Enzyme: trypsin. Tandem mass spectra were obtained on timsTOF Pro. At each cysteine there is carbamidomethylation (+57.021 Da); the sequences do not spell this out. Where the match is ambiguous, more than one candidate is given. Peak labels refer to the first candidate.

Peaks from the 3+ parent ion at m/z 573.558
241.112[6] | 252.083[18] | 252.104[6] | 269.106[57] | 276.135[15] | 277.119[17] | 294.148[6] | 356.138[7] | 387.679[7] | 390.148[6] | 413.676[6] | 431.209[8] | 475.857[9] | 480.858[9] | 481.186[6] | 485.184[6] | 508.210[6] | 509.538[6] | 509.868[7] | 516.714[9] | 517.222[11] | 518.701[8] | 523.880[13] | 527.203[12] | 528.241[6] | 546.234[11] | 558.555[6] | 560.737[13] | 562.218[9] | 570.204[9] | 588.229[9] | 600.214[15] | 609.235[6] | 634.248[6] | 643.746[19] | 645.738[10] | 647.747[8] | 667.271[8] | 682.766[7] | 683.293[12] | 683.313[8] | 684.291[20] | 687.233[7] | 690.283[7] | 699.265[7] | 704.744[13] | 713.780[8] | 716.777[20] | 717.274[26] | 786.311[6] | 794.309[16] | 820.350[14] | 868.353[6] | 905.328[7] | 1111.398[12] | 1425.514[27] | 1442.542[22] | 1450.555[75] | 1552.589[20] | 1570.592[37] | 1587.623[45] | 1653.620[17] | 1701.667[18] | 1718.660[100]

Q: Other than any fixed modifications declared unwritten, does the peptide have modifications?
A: Modifications to report: none.

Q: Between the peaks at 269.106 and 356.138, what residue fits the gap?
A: The gap equals 87.032 and corresponds to serine (S), which has a residue mass of 87.032.

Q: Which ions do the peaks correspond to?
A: prec at 1718.66 | y(12) at 1450.56 | b(2) at 269.11 | y(13) at 1587.62 | y(13)-NH3 at 1570.59 | b(12) at 1425.51 | y(12)-NH3^2 at 717.27 | y(12)-H2O^2 at 716.78 | y(2)-NH3 at 277.12 | y(13)^2 at 794.31 | y(2)-H2O at 276.14 | b(5) at 600.21 | y(6) at 820.35 | y(5) at 683.29 | y(4) at 546.23 | y(8)^2 at 516.71 | b(9)^2 at 518.70 | y(3) at 431.21 | b(3) at 356.14 | b(6) at 687.23 | a(2) at 241.11 | y(8)-NH3^2 at 508.21 | b(4) at 485.18 | y(10)-NH3^2 at 609.24 | y(2) at 294.15

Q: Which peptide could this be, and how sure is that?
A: MHSEDSPDHHDHQF (0.99)